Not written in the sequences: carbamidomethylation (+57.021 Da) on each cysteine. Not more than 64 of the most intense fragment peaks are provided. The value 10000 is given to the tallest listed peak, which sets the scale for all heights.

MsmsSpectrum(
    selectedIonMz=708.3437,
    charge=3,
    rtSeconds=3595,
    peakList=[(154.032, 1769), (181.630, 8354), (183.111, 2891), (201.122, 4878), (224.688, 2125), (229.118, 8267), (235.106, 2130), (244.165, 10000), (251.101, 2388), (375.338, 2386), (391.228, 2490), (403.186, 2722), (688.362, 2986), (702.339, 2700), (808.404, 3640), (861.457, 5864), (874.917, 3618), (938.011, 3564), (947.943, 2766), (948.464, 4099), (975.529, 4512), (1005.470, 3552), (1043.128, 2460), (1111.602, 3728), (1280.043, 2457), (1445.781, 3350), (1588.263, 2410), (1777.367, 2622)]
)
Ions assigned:
244.165,y2
391.228,y3
861.457,y7
1111.602,y9
688.362,y11^2
1005.470,y16^2
229.118,b2
808.404,y13-17^2
201.122,a2
702.339,precursor-18^3
Peptide call: LDFDQETYHIGVQWFPK (strong, 90%)
Modified residues: none | Elemental formula: C101H139N23O28 | Monoisotopic mass: 2122.0160 Da | Error: -3.2 ppm | Share of listed intensity explained: 46% | Bond coverage: 7 of 16 | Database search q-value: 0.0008 | Source protein: Vacuolar membrane protease (PFF1, P38244) | Protein positions: 885-901 | Measured neutral mass: 2122.009 Da | Order taken from the database: F3-E6, T7-Y8, H9-I10, G11-W14, P16-K17

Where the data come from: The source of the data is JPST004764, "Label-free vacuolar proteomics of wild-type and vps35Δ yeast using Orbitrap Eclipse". Sample source (organism): Saccharomyces cerevisiae. Vacuole isolation from stationary-phase cells; digestion with the Preomics iST kit; label-free DDA on an Orbitrap Eclipse with FAIMS (-45/-65 V); Proteome Discoverer search against UniProt yeast, 1% FDR. Conditions of this sample: strain: BY4741; material: isolated vacuoles; genotype: vps35 deletion; time: stationary phase. For digestion, trypsin was used. Fragment spectra were generated by HCD and measured on Orbitrap Eclipse.